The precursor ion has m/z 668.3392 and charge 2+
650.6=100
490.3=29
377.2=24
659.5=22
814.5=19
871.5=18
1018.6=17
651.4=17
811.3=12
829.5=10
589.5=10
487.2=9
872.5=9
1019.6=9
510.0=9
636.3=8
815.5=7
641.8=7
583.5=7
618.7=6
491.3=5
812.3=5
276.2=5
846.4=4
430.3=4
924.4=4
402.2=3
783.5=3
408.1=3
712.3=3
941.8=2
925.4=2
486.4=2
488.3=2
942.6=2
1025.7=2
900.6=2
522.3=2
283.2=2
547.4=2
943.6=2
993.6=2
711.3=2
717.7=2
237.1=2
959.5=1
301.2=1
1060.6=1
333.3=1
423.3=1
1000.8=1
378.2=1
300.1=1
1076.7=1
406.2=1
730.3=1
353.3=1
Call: (+42.01)-QM(+15.99)FGPQVLTTR
Estimated probability: 0.85
Chemical formula: C58H94N16O18S
Calculated monoisotopic mass: 1334.6653 Da
Error: -1.1 ppm
Matched intensity: 48%
Stretches of unproven order: P5-Q6, T10-R11
Peak identities:
650.6=100 unassigned
490.3=29 y4
377.2=24 y3
659.5=22 p-H2O^2
814.5=19 y7
871.5=18 y8
1018.6=17 y9
651.4=17 unassigned
811.3=12 unassigned
829.5=10 b7-NH3
589.5=10 y5
487.2=9 unassigned
872.5=9 y8 isotope
1019.6=9 y9 isotope
510.0=9 y9^2
636.3=8 unassigned
815.5=7 y7 isotope
641.8=7 unassigned
583.5=7 y10^2
618.7=6 unassigned
491.3=5 y4 isotope
812.3=5 unassigned
276.2=5 y2
846.4=4 b7
430.3=4 unassigned
924.4=4 unassigned
402.2=3 unassigned
783.5=3 unassigned
408.1=3 unassigned
712.3=3 unassigned
941.8=2 unassigned
925.4=2 unassigned
486.4=2 unassigned
488.3=2 unassigned
942.6=2 unassigned
1025.7=2 unassigned
900.6=2 unassigned
522.3=2 unassigned
283.2=2 unassigned
547.4=2 unassigned
943.6=2 unassigned
993.6=2 unassigned
711.3=2 unassigned
717.7=2 unassigned
237.1=2 unassigned
959.5=1 b8
301.2=1 unassigned
1060.6=1 unassigned
333.3=1 unassigned
423.3=1 unassigned
1000.8=1 unassigned
378.2=1 y3 isotope
300.1=1 unassigned
1076.7=1 unassigned
406.2=1 unassigned
730.3=1 unassigned
353.3=1 unassigned

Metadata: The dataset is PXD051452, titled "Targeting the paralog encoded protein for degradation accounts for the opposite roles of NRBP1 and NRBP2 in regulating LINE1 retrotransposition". The sample originates from Homo sapiens. Recorded for this sample: strain: MCF-7; material: cells; extract: immunoprecipitate, in-gel trypsin digest. Digestion: trypsin. Low-resolution MS/MS; allow 0.5 m/z on fragment masses.